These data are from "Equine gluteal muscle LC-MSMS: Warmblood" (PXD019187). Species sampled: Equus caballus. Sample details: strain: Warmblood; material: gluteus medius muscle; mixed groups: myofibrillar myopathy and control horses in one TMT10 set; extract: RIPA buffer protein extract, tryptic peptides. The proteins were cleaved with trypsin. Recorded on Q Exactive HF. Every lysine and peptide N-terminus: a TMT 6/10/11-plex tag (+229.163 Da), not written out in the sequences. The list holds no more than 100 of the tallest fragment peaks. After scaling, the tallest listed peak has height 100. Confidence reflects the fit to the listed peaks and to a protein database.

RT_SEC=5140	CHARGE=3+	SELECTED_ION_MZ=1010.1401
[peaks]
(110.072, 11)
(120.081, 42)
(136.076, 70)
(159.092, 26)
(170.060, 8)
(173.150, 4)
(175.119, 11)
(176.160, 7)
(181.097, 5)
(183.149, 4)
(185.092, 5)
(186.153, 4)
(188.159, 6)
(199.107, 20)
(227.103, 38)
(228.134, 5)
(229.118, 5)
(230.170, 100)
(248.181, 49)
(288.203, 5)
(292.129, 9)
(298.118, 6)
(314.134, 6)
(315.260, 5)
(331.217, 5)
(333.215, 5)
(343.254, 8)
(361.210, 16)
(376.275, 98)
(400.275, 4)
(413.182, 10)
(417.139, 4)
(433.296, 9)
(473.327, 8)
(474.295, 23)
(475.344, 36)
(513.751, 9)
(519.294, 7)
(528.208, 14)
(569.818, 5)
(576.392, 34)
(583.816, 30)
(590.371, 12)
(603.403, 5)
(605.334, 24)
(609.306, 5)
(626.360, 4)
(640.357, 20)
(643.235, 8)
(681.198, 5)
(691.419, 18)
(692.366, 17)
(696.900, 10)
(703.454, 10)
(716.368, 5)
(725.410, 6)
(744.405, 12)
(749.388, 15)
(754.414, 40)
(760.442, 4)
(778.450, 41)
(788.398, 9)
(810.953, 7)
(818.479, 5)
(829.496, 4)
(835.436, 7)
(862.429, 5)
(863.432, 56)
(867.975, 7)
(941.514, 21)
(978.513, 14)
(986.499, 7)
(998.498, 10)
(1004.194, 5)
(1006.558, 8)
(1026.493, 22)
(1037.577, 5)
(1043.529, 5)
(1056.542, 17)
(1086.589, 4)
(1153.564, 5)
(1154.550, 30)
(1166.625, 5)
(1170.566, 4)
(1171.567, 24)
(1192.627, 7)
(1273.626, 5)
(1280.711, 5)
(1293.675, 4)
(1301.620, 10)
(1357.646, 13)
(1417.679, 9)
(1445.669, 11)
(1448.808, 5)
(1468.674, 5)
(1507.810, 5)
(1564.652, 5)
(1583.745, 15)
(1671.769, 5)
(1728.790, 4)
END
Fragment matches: y1+ +K at 376.275; y2+ +V at 475.344; y3+ +T at 576.392; y4+ +D at 691.419; y5+ +S at 778.450; y6+ +Y at 941.514; y7+ +D at 1056.542; y8+ +D at 1171.567; y9+ +W at 1357.646; y11+ +PE at 1583.745; b1+ +M at 361.210; b2+ +I at 474.295; b3+ +M at 605.334; b4+ +S at 692.366; b5+ +G at 749.388; b6+ +N at 863.432; b7+ +Y at 1026.493; b8+ +Q at 1154.550; b9+ +F at 1301.620; b11+ +GS at 1445.669; b13+ +PE at 1671.769; y5-H2O+ at 760.442; y8-H2O+ at 1153.564; y10-H2O+ at 1468.674; a1+ at 333.215; a6+ at 835.436; a7+ at 998.498; a9+ at 1273.626; a11+ at 1417.679; internal SP at 185.092; internal PE-CO at 199.107; internal PE at 227.103; internal YQ at 292.129; internal SPE at 314.134; internal PEW at 413.182; internal WDD at 417.139; internal PEWD at 528.208; internal PEWDD at 643.235; F immonium at 120.081; Y immonium at 136.076; W immonium at 159.092; intact tag at 230.170
Interpretation: MIMSGNYQFGSPEWDDYSDTVK
Estimated confidence: firm
Chemical formula: C129[13C]8H200N28[15N]2O43S2
Theoretical neutral mass: 3027.4036 Da
Precursor mass error: -1.7 ppm
Share of listed intensity explained: 66%
Backbone bonds with an ion: 19 of 21
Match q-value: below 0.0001
Organism: Equus caballus
Observed mass: 3027.398 Da